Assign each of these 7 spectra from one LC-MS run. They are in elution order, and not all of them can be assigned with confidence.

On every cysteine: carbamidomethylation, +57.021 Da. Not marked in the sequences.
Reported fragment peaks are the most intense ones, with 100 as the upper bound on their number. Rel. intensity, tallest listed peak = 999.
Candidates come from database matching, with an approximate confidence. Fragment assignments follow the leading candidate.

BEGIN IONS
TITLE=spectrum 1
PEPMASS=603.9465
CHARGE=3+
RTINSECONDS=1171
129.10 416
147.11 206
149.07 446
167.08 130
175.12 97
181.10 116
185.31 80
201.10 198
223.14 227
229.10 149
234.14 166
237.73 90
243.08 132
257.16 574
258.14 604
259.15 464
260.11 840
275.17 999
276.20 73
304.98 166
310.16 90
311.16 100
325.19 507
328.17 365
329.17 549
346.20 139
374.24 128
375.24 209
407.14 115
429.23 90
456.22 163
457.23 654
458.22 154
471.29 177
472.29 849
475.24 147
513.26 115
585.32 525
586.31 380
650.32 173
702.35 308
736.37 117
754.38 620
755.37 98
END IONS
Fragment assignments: y1 +K = 147.11, y2 +S = 234.14, y6^2 = 329.17, y7 +P = 754.38, y14^2 = 702.35, b2 +MQ = 260.11, b3 +M[Oxidation] = 407.14, y1-H2O = 129.10, y7-H2O = 736.37, b2-NH3 = 243.08
Interpretation: MQM[Oxidation]PSSAGLHPTGHQSK (strong)
Elemental formula: C74H120N24O25S2
Mass error: -6.7 ppm
From protein: Ribosome biogenesis regulatory protein homolog (Rrs1, Q9CYH6)
Protein positions: 199-215
Order taken from the database: M1-Q2, P4-H10, T12-Q15

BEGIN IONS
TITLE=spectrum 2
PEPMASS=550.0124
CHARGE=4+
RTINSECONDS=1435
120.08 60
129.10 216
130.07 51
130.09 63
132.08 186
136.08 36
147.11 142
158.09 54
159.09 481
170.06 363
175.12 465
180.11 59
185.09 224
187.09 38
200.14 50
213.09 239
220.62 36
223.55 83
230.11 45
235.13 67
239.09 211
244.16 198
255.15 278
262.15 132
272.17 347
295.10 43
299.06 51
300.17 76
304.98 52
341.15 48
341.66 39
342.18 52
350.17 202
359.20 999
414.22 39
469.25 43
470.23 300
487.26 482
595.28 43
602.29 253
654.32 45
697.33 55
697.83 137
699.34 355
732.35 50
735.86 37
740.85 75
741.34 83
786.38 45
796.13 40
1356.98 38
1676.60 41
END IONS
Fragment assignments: y1 +R = 175.12, y2 +S = 262.15, y3 +P = 359.20, y3^2 = 180.11, y4 +Q = 487.26, y5 +D = 602.29, y6 +P = 699.34, y6^2 = 350.17, y7 +S = 786.38, y17^3 = 595.28, b2 +WL = 300.17, b3 +N = 414.22, y1-NH3 = 158.09, y3-NH3 = 342.18, y4-H2O = 469.25, y4-NH3 = 470.23, y4-H2O^2 = 235.13, y6-NH3^2 = 341.66, b13-H2O^2 = 697.33, b14-H2O^2 = 740.85, b14-NH3^2 = 741.34, a2 = 272.17, int. PS = 185.09, int. PD = 213.09, int. PDQ = 341.15, Imm-W = 159.09
Interpretation: WLNSHSGRPSTTSSPDQPSR (strong)
Elemental formula: C91H141N31O33
Mass error: -4.7 ppm
From protein: Phosphatidylinositol-3,5-bisphosphate 3-phosphatase MTMR3 (Mtmr3, Q8K296)
Protein positions: 991-1010
Order taken from the database: W1-L2, S4-S13

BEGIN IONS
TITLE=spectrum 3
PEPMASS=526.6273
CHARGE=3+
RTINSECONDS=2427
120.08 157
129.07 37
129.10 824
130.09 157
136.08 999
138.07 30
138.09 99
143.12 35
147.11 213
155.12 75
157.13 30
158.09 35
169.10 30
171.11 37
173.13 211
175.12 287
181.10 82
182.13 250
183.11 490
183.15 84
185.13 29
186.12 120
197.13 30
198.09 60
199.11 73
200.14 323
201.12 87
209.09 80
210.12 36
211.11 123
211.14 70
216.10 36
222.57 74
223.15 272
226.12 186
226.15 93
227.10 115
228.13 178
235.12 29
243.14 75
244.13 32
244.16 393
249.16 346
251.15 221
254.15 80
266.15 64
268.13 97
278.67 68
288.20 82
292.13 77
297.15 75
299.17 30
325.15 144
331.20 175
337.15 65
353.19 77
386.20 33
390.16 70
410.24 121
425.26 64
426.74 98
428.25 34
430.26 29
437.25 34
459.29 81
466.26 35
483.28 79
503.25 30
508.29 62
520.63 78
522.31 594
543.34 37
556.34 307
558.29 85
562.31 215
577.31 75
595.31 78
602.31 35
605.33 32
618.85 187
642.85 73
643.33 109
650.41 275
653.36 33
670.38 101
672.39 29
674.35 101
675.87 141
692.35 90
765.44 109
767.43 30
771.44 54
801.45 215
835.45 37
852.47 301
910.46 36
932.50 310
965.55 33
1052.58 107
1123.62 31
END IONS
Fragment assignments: y1 +R = 175.12, y2 +L = 288.20, y3 +H = 425.26, y4 +P = 522.31, y5 +K = 650.41, y6 +D = 765.44, y7 +S = 852.47, y7^2 = 426.74, y8 +L = 965.55, y8^2 = 483.28, y9 +S = 1052.58, y10 +A = 1123.62, y10^2 = 562.31, y11^2 +L = 618.85, y13^2 +GG = 675.87, b2 +QV = 228.13, b12^2 = 577.31, y1-NH3 = 158.09, b2-H2O = 210.12, b2-NH3 = 211.11, b3-NH3 = 268.13, b4-NH3 = 325.15, b5-H2O = 437.25, b6-H2O = 508.29, b7-H2O = 595.31, b10-H2O = 910.46, a2 = 200.14, precursor-H2O^3 = 520.63, int. GGLA = 299.17
Interpretation: QVGGLASLSDKPHLR (very strong)
Elemental formula: C68H116N22O21
Mass error: -5.4 ppm
From protein: Centrosomal protein 43 (Cep43, Q66JX5)
Protein positions: 276-290
Order taken from the database: Q1-V2
Looks chimeric with: LYQNKPYEIVSPK, charge 3, m/z 526.95; its peaks: y1 = 147.11, y2 = 244.16, y3 = 331.20, y4 = 430.26, y5 = 543.34, y6 = 672.39, y7 = 835.45, y8 = 932.50

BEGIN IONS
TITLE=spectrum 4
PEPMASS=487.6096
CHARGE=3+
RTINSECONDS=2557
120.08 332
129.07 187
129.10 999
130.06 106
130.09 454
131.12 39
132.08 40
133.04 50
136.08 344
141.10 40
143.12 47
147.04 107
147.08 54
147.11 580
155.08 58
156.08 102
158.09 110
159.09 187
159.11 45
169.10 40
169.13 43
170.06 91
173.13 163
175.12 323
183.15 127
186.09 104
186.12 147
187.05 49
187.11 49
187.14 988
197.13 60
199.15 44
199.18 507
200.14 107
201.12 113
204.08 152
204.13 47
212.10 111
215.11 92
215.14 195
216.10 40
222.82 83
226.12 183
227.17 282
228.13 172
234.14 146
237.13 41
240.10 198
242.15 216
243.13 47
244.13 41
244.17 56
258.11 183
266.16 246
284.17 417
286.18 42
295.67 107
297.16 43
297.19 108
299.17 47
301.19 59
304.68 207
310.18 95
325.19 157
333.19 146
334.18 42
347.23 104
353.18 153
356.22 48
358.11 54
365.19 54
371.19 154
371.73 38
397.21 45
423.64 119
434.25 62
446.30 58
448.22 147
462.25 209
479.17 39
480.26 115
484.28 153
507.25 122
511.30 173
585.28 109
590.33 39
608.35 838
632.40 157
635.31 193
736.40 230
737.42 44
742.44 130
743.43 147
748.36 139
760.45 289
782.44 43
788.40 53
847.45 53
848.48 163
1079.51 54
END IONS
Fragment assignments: y1 +K = 147.11, y2 +H = 284.17, y5 +GAV = 511.30, y6 +P = 608.35, y6^2 = 304.68, y8 +GA = 736.40, b2 +LL = 227.17, b3 +E = 356.22, b4 +Q = 484.28, b7 +LQG = 782.44, y1-H2O = 129.10, y1-NH3 = 130.09, y2-H2O = 266.16, y9-NH3 = 847.45, a2 = 199.18, int. GAP = 226.12, int. GAV = 228.13, int. PGAV = 325.19, int. GAVH = 365.19, int. PGAVH = 462.25
Interpretation: LLEQLQGAPGAVHK (very strong)
Elemental formula: C65H109N19O19
Mass error: -5.3 ppm
From protein: mRNA-decapping enzyme 1B (Dcp1b, Q3U564)
Protein positions: 354-367
Order taken from the database: L5-Q6, G10-V12

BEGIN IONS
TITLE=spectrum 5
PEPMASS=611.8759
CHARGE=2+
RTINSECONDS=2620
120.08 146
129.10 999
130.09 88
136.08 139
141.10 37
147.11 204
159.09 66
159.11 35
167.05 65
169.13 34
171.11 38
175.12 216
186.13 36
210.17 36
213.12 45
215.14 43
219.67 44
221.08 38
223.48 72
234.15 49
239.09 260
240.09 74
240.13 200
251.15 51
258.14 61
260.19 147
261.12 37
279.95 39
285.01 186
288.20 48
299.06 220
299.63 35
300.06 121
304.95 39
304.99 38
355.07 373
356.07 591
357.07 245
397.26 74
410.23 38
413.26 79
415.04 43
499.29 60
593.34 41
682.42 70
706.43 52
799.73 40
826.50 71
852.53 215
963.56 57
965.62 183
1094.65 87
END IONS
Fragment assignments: y1 +K = 147.11, y2 +I = 260.19, y10 = 1094.65, b6 = 706.43, b9 +SGI = 963.56, y1-H2O = 129.10, y1-NH3 = 130.09
Interpretation: KVVHIESGIIK (moderate)

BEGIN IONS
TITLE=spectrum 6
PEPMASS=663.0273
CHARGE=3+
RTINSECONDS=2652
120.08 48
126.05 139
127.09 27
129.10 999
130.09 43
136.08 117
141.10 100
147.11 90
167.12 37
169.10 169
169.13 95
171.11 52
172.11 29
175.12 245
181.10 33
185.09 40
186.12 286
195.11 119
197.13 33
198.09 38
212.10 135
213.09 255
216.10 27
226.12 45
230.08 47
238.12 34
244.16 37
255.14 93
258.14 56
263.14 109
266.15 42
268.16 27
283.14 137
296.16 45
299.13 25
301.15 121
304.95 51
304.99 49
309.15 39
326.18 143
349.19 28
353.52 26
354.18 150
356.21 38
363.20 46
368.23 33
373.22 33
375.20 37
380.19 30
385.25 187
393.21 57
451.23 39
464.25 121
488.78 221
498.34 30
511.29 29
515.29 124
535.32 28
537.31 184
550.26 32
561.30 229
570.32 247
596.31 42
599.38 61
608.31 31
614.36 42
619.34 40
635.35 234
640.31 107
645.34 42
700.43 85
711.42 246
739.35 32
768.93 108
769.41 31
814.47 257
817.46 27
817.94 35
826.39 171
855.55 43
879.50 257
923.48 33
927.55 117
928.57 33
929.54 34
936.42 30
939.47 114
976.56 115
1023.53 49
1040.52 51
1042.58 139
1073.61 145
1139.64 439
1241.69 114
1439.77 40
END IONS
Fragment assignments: y1 +R = 175.12, y3 +PT = 373.22, y5 +AA = 515.29, y6 +V = 614.36, y7 +P = 711.42, y7^2 = 356.21, y9 +PA = 879.50, y10 +P = 976.56, y10^2 = 488.78, y11 +P = 1073.61, y11^2 = 537.31, y13 +PA = 1241.69, y15 +PT = 1439.77, y16^2 +P = 768.93, y17^2 +P = 817.46, b3 +GGP = 212.10, b4 +A = 283.14, b5 +A = 354.18, b6 +P = 451.23, b8 +PP = 645.34, a4 = 255.14, int. GPA = 226.12, int. APP = 266.15, int. APV = 268.16, int. PPT = 296.16, int. APPP = 363.20, int. PPPT = 393.21, int. PPTPA = 464.25, int. PPPTPA = 561.30
Interpretation: GGPAAPPPTPAPPPAPVAAPTR (very strong)
Elemental formula: C91H143N25O25
Mass error: -4.3 ppm
From protein: Sterile alpha motif domain-containing protein 1 (Samd1, D3YXK1)
Protein positions: 117-138
Order taken from the database: G1-P3, P10-A11, P14-A15, P20-T21

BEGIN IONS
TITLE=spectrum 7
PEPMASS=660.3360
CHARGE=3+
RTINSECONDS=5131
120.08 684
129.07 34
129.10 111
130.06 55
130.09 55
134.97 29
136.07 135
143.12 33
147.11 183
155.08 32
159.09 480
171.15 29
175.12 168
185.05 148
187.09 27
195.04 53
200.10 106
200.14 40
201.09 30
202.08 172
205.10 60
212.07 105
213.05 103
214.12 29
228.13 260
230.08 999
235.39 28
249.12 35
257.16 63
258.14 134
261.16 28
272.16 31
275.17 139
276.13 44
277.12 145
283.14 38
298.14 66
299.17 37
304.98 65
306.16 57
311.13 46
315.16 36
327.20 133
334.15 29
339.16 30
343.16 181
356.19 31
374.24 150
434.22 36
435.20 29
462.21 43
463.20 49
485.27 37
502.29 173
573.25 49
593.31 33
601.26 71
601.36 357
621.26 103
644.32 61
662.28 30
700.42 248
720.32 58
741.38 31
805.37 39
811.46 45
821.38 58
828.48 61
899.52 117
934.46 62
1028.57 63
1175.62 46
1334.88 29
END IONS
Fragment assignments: y1 +K = 147.11, y2 +Q = 275.17, y3 +V = 374.24, y4 +Q = 502.29, y5 +V = 601.36, y6 +V = 700.42, y7 +Q = 828.48, y8 +A = 899.52, y9 +E = 1028.57, y10 +F = 1175.62, b2 +DN = 230.08, b3 +I = 343.16, y1-H2O = 129.10, y1-NH3 = 130.09, y2-H2O = 257.16, y2-NH3 = 258.14, y4-NH3 = 485.27, y7-NH3 = 811.46, b2-H2O = 212.07, b2-NH3 = 213.05, b6-NH3 = 601.26, a2 = 202.08, a3 = 315.16, int. GA = 129.07, int. AQ = 200.10, int. NI-CO = 200.14, int. EA = 201.09, int. FG = 205.10, int. NI = 228.13, int. FE-CO = 249.12, int. FGA = 276.13, int. FE = 277.12, int. WF-CO = 306.16, int. QVV = 327.20, int. WF = 334.15, int. QVQ = 356.19, int. FGAW = 462.21, Imm-F = 120.08, Imm-W = 159.09
Interpretation: DNIFGAWFEAQVVQVQK (very strong)
Elemental formula: C92H135N23O26
Mass error: -4.4 ppm
From protein: E3 ubiquitin-protein ligase UHRF1 (Uhrf1, Q8VDF2)
Protein positions: 141-157
Order taken from the database: D1-N2, F4-W7

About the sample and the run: The specimen is from Mus musculus. Proteomic profiling of mouse male germ cells isolated at nine sub-stages of spermatogenesis, from spermatogonia through meiosis to round spermatids. Each sample's peptides were split into five high-pH fractions and each fraction was analysed three times. The sample: material: male germ cells; fraction: fraction 4. Protein digestion was performed with trypsin. Data were collected with HCD fragmentation on Q Exactive HF.